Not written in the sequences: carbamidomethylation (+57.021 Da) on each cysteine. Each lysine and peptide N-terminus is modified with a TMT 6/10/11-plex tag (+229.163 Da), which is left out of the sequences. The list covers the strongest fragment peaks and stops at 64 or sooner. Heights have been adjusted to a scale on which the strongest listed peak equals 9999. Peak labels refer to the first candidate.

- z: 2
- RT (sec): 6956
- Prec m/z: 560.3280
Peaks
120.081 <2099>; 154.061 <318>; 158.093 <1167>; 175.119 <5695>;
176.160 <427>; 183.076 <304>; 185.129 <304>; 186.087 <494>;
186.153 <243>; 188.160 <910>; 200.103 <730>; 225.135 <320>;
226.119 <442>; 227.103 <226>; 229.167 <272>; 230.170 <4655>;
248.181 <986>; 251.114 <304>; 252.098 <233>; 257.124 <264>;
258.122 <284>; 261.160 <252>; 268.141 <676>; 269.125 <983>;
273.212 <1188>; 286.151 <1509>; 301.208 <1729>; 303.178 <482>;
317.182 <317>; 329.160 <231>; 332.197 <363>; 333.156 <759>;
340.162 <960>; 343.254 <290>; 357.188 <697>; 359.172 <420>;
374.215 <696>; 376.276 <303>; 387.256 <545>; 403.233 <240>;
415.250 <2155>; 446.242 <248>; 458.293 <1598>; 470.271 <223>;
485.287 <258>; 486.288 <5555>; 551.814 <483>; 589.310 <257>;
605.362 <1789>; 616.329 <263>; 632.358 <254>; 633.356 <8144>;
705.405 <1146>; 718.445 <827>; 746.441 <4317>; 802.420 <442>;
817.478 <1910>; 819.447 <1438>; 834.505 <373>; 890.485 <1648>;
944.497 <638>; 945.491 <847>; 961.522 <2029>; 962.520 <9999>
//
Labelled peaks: 175.119 is y1 +R, 303.178 is y2 +Q, 374.215 is y3 +A, 705.405 is y6 +AFL, 819.447 is y7 +N, 301.208 is b1 +A, 415.250 is b2 +N, 486.288 is b3 +A, 633.356 is b4 +F, 746.441 is b5 +L, 817.478 is b6 +A, 158.093 is y1-NH3, 286.151 is y2-NH3, 357.188 is y3-NH3, 470.271 is y4-NH3, 802.420 is y7-NH3, 616.329 is b4-NH3, 273.212 is a1, 387.256 is a2, 458.293 is a3, 605.362 is a4, 718.445 is a5, 551.814 is precursor-NH3^2, 185.129 is internal-LA, 186.087 is internal-NA, 200.103 is internal-AQ, 261.160 is internal-FL, 332.197 is internal-AFL, 333.156 is internal-NAF, 403.233 is internal-AFLA, 446.242 is internal-NAFL, 120.081 is imm F, 230.170 is tag ion
Peptide candidates:
#1 ANAFLAQR - high, 99%
Modified residues: only the fixed ones; Chemical formula: C47[13C]4H83N14[15N]O13; Mass error: +1.4 ppm; Backbone bonds with an ion: 7 of 7; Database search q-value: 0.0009; Source protein: UDP-glucose 6-dehydrogenase (UGDH, O60701); Observed mass: 1118.641 Da; Stretches of unproven order: none

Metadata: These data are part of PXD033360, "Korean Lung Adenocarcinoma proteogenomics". The sample analysed here came from Homo sapiens. The sample: material: lung tissue; clinical group: never-smoker lung adenocarcinoma without EGFR or ALK alteration; extract: tryptic peptides, high-pH reversed-phase fraction, global proteome; fraction: 9. The peptides result from digestion with trypsin. These are HCD spectra acquired on Q Exactive.